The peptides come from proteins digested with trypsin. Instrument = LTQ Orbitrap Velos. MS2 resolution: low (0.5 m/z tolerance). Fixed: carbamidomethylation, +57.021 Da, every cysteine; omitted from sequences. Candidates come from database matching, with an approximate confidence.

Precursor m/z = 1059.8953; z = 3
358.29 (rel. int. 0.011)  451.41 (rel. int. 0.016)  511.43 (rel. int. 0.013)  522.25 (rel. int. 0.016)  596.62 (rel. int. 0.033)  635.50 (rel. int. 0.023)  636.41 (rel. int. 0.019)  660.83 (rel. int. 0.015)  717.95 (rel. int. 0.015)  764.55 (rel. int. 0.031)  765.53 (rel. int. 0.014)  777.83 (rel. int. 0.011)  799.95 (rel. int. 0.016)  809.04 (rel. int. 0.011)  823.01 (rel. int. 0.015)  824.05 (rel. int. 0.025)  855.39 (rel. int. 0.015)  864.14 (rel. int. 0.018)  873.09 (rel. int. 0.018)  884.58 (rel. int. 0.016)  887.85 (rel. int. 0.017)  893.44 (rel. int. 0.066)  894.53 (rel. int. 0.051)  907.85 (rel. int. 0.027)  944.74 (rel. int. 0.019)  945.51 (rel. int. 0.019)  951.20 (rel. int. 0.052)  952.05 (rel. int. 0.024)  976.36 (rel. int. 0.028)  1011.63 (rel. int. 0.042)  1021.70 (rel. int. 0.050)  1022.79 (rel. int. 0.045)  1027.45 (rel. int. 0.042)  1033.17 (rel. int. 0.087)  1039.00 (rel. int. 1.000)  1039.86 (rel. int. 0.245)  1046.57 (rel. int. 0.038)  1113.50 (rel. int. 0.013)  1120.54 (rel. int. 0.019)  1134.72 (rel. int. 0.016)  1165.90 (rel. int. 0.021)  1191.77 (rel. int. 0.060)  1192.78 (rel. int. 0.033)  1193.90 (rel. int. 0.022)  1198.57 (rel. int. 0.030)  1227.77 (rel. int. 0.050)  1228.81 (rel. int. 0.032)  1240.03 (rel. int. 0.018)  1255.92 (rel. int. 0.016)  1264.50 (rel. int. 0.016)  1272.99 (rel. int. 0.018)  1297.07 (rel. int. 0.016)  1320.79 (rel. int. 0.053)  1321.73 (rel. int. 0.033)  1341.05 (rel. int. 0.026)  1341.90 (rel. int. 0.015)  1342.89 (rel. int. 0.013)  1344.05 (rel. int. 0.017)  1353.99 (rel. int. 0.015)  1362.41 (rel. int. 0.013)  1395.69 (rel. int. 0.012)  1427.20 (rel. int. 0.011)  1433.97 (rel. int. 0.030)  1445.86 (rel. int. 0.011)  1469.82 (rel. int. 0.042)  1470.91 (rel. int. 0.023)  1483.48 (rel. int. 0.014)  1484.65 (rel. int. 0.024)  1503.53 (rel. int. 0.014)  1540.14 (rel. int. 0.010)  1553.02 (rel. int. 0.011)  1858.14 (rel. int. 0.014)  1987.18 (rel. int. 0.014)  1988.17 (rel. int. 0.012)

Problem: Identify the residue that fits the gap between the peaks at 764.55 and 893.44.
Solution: The distance between the peaks is 128.89, which fits the residue mass of glutamate (E), 129.04.

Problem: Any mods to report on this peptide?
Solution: Yes; oxidation on M14.

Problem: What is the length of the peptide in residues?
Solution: 27 residues long.

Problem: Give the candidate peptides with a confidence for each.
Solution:
* VLDELTLARTDLEM[Oxidation]QIEGLKEELAYLR, 99%

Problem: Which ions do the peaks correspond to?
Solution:
1033.17 → y17^2+
893.44 → y7
1191.77 → y10
1320.79 → y11
951.20 → y24^3+
1227.77 → b11
1021.70 → y8
1469.82 → b13
1011.63 → b9
1321.73 → y11 M+1
596.62 → y10^2+
1192.78 → y10 M+1
1228.81 → b11 M+1
764.55 → y6
1433.97 → y12
976.36 → y16^2+
1470.91 → b13 M+1
635.50 → y5
765.53 → y6 M+1